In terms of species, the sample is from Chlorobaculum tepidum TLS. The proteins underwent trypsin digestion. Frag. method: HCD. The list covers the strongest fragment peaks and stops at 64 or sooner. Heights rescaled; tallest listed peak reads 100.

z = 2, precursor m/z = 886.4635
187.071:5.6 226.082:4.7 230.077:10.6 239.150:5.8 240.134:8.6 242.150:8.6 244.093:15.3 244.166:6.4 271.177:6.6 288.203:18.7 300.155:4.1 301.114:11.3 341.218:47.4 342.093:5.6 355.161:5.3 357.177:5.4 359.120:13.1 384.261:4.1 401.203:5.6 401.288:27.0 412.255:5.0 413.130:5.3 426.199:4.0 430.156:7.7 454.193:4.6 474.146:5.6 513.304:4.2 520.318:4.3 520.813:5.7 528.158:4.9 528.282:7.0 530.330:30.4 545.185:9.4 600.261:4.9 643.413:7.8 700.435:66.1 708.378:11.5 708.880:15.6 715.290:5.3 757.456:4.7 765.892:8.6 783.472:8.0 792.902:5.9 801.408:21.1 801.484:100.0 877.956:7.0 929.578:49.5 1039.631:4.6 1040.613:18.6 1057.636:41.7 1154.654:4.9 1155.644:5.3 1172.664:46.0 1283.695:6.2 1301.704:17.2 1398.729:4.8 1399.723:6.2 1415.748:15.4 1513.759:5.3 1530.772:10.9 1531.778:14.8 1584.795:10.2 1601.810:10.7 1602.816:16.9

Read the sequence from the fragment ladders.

The precursor sits at m/z 886.4635 with charge 2+, so the neutral mass is 1770.912 Da.

y ions read from the C-terminal end; the starting point is water plus a proton (19.018):
y2 288.203: +269.185 = a gap that fits L/I + R (order open)
y3 401.288: +113.085 = L/I
y4 530.330: +129.042 = E
y5 643.413: +113.083 = L/I
y6 700.435: +57.022 = G
y7 801.484: +101.049 = T
y8 929.578: +128.094 = K
y9 1057.636: +128.058 = Q
y10 1172.664: +115.028 = D
y11 1301.704: +129.040 = E
y12 1415.748: +114.044 = N
y13 1530.772: +115.024 = D
y14 1601.810: +71.038 = A
Subtracting the last y ion from MH+: 170.11 = a gap that fits A + V, or G + L/I (order open)

b series, N-terminal residue first, counted from a proton (1.007):
b 242.150: +241.143 = a gap that fits L/I + Q (order open)
b 357.177: +115.027 = D
b 600.261: +243.084 = a gap that fits D + Q, or E + N, or G + W (order open)
b 715.290: +115.029 = D

These steps get as far as [170.11 Da]ADNEDQKTGLEL[269.185 Da], leaving the gaps open. Read L as L or I.

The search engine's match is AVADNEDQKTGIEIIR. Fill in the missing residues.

AV accounts for the 170.11 gap (calc. 170.106).
IR accounts for the 269.185 gap (calc. 269.185).
Total: 1770.911 Da calculated, 1770.912 Da from the precursor.

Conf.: 0.99
Annotated peaks:
187.071 → internal AD
226.082 → internal NE-18
230.077 → internal DN
242.150 → b3
244.093 → internal NE
271.177 → y2-17
288.203 → y2
300.155 → internal GIE
301.114 → internal ADN
357.177 → b4
359.120 → internal DNE
384.261 → y3-17
401.203 → internal TGIE
401.288 → y3
430.156 → internal ADNE
454.193 → b5-17
474.146 → internal DNED
513.304 → y4-17
520.318 → y9-18^2+
520.813 → y9-17^2+
530.330 → y4
600.261 → b6
643.413 → y5
700.435 → y6
708.378 → y12^2+
708.880 → y12^2+ isotope
715.290 → b7
765.892 → y13^2+
783.472 → y7-18
792.902 → y14-17^2+
801.408 → y14^2+
801.484 → y7
877.956 → precursor-17^2+
929.578 → y8
1039.631 → y9-18
1040.613 → y9-17
1057.636 → y9
1154.654 → y10-18
1155.644 → y10-17
1172.664 → y10
1283.695 → y11-18
1301.704 → y11
1398.729 → y12-17
1399.723 → y12-17 isotope
1415.748 → y12
1513.759 → y13-17
1530.772 → y13
1531.778 → y13 isotope
1584.795 → y14-17
1601.810 → y14
1602.816 → y14 isotope